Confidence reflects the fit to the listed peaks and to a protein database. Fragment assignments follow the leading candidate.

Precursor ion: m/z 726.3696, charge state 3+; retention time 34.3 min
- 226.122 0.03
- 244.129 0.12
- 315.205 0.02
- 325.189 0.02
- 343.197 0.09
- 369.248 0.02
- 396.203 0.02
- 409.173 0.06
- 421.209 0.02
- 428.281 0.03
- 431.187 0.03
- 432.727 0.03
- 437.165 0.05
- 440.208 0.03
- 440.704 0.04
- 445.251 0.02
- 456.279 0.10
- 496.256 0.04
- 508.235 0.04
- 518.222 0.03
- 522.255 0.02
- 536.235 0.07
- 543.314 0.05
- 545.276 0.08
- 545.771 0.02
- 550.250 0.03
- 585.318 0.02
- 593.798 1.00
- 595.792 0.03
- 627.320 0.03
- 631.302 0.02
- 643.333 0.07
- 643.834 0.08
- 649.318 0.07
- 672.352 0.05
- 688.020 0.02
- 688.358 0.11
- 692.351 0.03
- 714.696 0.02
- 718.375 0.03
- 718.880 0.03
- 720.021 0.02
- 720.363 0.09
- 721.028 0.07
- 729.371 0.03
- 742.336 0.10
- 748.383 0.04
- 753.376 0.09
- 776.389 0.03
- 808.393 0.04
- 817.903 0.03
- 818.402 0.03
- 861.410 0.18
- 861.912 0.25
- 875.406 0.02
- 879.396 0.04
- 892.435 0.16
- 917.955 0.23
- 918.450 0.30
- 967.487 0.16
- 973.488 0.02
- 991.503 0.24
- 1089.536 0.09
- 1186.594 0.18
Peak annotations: y10++ at 593.798, y16++ 13C at 918.450, y15++ 13C at 861.912, b9 at 991.503, y16++ at 917.955, y15++ at 861.410, y10 at 1186.594, b8 at 892.435, y17++ at 967.487, b2 at 244.129, b4 at 456.279, y6 at 742.336, y9 at 1089.536, b3 at 343.197, y13++ at 753.376, parent-H2O+++ at 720.363, y9++ at 545.276, y11++ 13C at 643.834, y11++ at 643.333, b6 at 672.352, internal SEGY at 437.165, b5 at 543.314, b9++ at 496.256, y7 at 879.396, y14++ 13C at 818.402, y7++ at 440.208, b7 at 729.371, y14++ at 817.903, y5 at 627.320, b13++ 13C at 718.880, b13++ at 718.375, b2-H2O at 226.122, b3-H2O at 325.189, internal PPIH at 445.251, a3 at 315.205, b8-NH3 at 875.406, b9-H2O at 973.488
Shortlist:
#1 DKVISEGYVPPIHDFTMTK: 99%
Modifications: none; Molecular formula: C99H153N23O30S; Calculated mass: 2176.0874 Da; Error: -0.2 ppm; Share of listed intensity explained: 81%; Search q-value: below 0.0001; Neutral mass: 2176.087 Da; Order taken from the database: D1-K2, P11-I12, F15-K19

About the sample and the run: Species of origin: Flavobacterium sp. F52. The sample: strain: DSM2064 (UW101); material: whole cells; medium: minimal A medium with xyloglucan. Protease: trypsin. Analysis was carried out on Orbitrap Fusion.